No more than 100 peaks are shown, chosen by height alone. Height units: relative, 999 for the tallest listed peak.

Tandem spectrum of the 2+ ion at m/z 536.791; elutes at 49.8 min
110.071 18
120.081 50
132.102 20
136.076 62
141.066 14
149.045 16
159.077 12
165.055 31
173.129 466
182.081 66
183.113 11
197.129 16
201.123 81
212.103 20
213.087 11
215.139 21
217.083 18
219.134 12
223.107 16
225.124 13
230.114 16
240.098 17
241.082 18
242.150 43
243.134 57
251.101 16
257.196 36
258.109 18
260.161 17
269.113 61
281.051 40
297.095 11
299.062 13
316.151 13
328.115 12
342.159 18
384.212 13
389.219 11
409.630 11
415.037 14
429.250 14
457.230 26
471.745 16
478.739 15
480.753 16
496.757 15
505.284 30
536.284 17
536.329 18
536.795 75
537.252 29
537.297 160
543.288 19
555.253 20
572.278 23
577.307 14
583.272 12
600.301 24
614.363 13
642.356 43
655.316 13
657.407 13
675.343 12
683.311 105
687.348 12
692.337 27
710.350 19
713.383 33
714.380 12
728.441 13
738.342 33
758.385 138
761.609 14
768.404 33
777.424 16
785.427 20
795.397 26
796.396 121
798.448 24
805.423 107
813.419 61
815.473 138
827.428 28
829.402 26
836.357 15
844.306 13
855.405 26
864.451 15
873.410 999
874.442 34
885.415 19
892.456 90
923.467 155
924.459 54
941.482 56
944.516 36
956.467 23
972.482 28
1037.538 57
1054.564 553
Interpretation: QESARQLQL
Certainty: very high, 99%
Also possible: n/a
Modifications: none
Calculated mass: 1071.5673 Da
Cleavages seen: 7 of 8
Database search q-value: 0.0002
Source protein: Plectin (PLEC, Q15149)
Position in protein: 2167-2175
Species: Homo sapiens
Measured neutral mass: 1071.567 Da
Order not fixed by the main ion series: Q6-L7
Peak identities:
  132.102 y1
  230.114 a2
  240.098 b2-18
  241.082 b2-17
  242.150 y2-18
  243.134 y2-17
  258.109 b2
  260.161 y2
  328.115 b3-17
  342.159 b6-17^2
  536.795 parent^2
  555.253 b5-17
  572.278 b5
  657.407 y5
  683.311 b6-17
  728.441 y6
  785.427 a7
  796.396 b7-17
  798.448 y7-17
  813.419 b7
  815.473 y7
  923.467 b8-18
  924.459 b8-17
  941.482 b8
  944.516 y8
Further peaks fit a co-eluting peptide: TVDARVYSY/2 at m/z 537.27, with y1 182.081, b2 201.123, y2 269.113, b3 316.151, b5 543.288, b6 642.356, y5 687.348, y6 758.385, b7 805.423, y7 873.410, b8 892.456, y8 972.482

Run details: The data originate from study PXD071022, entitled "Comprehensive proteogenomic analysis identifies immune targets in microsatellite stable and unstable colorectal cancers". Species sampled: Homo sapiens. The sample: material: primary tumor tissue (colon); clinical group: colorectal adenocarcinoma; extract: HLA class I peptides (W6/32 immunoprecipitation). Was there a digestion step? No, the peptides were measured without protease treatment. Instrument | Orbitrap Ascend.